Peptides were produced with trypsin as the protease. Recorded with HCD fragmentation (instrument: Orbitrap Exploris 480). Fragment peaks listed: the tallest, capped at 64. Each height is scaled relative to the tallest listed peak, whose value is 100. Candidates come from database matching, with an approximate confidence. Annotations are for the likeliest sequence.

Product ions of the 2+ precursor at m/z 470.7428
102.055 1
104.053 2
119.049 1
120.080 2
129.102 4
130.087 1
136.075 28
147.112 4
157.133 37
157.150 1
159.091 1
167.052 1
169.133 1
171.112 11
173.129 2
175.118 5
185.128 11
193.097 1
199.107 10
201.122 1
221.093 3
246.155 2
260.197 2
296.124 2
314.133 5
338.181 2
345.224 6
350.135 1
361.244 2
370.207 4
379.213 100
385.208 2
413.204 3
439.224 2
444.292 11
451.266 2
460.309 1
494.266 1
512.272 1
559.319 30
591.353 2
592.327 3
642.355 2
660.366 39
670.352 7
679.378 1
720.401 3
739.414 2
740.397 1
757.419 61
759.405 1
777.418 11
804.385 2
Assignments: y1 147.11 | y2 260.20 | y3 361.24 | y4 460.31 | y5 591.35 | y6 720.40 | y7 777.42 | b2 221.09 | b3 350.14 | y1-H2O 129.10 | y1-NH3 130.09 | y7-H2O 759.41 | a2 193.10 | imm(E) 102.06 | imm(M) 104.05 | imm(Y) 136.08
Candidate peptides: {"YGEMVTLK": 0.90}
Modified residues: none; Molecular formula: C42H69N9O13S; Calculated monoisotopic mass: 939.4736 Da; Explained intensity: 15%; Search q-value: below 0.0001
Apparently also in the isolation window: ALPTDVVAR, charge 2, m/z 471.27; its peaks: y1 175.12 | b2 185.13 | y2 246.16 | y3 345.22 | y4 444.29 | y5 559.32 | y6 660.37 | y7 757.42